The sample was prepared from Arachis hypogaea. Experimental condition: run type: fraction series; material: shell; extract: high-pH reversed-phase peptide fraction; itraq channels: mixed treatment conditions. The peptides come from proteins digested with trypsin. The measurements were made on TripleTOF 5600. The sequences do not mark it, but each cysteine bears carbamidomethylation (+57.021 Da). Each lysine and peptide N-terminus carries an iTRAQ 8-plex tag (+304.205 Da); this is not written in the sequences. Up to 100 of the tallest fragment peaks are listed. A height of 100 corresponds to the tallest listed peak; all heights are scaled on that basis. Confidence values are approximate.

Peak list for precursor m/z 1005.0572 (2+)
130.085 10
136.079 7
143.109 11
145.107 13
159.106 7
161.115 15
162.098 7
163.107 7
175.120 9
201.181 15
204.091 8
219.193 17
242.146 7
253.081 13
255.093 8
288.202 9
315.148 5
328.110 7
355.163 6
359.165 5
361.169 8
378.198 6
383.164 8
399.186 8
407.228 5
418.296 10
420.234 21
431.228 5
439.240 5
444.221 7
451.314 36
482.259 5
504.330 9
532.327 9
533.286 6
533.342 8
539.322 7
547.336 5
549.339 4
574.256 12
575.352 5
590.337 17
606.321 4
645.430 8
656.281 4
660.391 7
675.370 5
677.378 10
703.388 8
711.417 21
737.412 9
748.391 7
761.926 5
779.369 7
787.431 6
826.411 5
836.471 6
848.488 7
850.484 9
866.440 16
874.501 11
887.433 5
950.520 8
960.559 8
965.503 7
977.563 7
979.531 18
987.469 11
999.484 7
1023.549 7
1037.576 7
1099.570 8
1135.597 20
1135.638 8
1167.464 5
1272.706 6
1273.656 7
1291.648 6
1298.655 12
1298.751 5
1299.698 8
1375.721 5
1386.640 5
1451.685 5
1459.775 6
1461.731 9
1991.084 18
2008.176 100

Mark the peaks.
451.314 (y1); 711.417 (y3); 874.501 (y4); 1272.706 (y8); 420.234 (b1); 590.337 (b3); 737.412 (b4); 850.484 (b5); 979.531 (b6); 1135.638 (b8); 1298.655 (b9); 1459.775 (y10-NH3)

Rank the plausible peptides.
#1 DIGFLEGVYPYK - 0.99

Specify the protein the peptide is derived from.
Lecithin-cholesterol acyltransferase-like (Ahy_A07g033149, A0A445C8M1), residues 322 to 333; it is shared, with other genes numbering 1.

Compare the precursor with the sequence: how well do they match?
m/z (calc) = 1005.0638; error = -6.6 ppm.

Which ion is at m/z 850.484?
It is b5 at m/z 850.484: the first 5 residues (DIGFL), charge 1+.

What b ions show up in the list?
b1, b3, b4, b5, b6, b8 and b9.